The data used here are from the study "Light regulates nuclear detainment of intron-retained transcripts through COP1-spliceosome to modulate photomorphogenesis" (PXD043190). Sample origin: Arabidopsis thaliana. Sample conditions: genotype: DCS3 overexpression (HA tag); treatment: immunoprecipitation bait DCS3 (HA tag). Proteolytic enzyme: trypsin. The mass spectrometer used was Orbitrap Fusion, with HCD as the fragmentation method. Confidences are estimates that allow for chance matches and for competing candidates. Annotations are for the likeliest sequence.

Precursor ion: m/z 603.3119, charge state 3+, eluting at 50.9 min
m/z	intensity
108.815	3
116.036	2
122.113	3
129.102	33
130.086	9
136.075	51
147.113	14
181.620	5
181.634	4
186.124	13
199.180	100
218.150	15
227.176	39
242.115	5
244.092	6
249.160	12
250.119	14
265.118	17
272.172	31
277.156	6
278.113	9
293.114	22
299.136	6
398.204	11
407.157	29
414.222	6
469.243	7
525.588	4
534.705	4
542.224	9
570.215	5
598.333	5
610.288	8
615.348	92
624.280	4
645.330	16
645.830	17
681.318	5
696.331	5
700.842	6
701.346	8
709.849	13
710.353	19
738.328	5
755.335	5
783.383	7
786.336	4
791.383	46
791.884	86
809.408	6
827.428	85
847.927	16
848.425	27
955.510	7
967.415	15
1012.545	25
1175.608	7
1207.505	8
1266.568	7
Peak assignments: 147.113 y1 +K, 218.150 y2 +A, 615.348 y6, 827.428 y8 +PD, 414.222 y8 2+, 1012.545 y10 +GK, 1175.608 y11 +Y, 645.330 y12 2+ +N, 709.849 y13 2+ +E, 791.383 y14 2+ +Y, 847.927 y15 2+ +L, 227.176 b2 +IL, 645.830 b11 2+, 129.102 y1-H2O, 130.086 y1-NH3, 809.408 y8-H2O, 700.842 y13-H2O 2+, 701.346 y13-NH3 2+, 199.180 a2, 186.124 int(GK), 244.092 int(EN), 249.160 int(LY-CO), 250.119 int(NY-CO), 265.118 int(YE-CO), 277.156 int(LY), 278.113 int(NY), 293.114 int(YE), 299.136 int(PSN), 398.204 int(GKPD), 407.157 int(YEN), 469.243 int(PSNVA), 610.288 int(PDPSNV), 136.075 Y immonium, 710.353 y13 2+ isotope, 791.884 y14 2+ isotope, 848.425 y15 2+ isotope
Assignment: ILYENYGKPDPSNVAK (very strong)
Calculated monoisotopic mass: 1806.9152 Da; Share of listed intensity explained: 86%; Order not shown by the fragments: G7-K8, P9-D10, S12-V14